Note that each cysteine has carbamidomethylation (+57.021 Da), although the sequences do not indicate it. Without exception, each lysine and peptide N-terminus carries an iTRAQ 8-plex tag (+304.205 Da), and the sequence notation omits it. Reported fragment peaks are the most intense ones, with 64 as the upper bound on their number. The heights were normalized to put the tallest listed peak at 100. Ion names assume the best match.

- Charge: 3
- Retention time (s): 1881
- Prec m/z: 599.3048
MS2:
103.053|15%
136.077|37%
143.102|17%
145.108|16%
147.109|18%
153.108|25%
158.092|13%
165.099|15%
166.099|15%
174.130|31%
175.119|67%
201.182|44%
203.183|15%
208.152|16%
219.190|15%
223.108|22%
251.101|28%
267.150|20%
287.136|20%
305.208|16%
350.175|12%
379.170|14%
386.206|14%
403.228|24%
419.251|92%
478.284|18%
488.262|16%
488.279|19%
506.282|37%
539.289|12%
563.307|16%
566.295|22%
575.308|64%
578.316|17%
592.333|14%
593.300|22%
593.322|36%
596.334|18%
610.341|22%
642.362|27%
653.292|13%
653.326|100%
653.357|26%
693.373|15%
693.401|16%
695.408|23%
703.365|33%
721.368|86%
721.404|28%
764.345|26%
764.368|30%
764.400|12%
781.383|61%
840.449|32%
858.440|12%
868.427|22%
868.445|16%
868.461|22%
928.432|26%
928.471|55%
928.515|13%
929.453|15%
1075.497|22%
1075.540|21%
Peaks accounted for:
  136.08 Y immonium
  158.09 y1-17
  175.12 y1
  223.11 SY-28 internal
  251.10 SY internal
  287.14 y2-17
  386.21 y3-17
  403.23 y3
  419.25 b1
  478.28 a2
  488.28 b2-18
  506.28 b2
  566.30 y4
  575.31 b3-18
  593.30 parent-18^3
  593.32 b3
  653.33 y5
  703.37 b4-18
  721.37 b4
  764.37 y6-17
  781.38 y6
  840.45 a5
  868.45 b5
  1075.54 y8
Proposed sequence: NSSQFFQSYVER
Confidence: very strong
Monoisotopic mass: 1794.8844 Da
Matched intensity: 54%
Backbone bonds with an ion: 10 of 11
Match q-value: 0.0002
Protein: TOG domain-containing protein (CKAP5, A0ABI7XVF3)
Taxon: Felis catus
Precursor neutral mass: 1794.893 Da
Stretches of unproven order: V10-E11

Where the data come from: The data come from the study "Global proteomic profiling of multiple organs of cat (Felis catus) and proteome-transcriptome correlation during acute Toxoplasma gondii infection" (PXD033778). Sampled organism(s): Felis catus. Recorded for this sample: time: 7 days post-infection. enzyme=trypsin. The instrument in this experiment was TripleTOF 5600.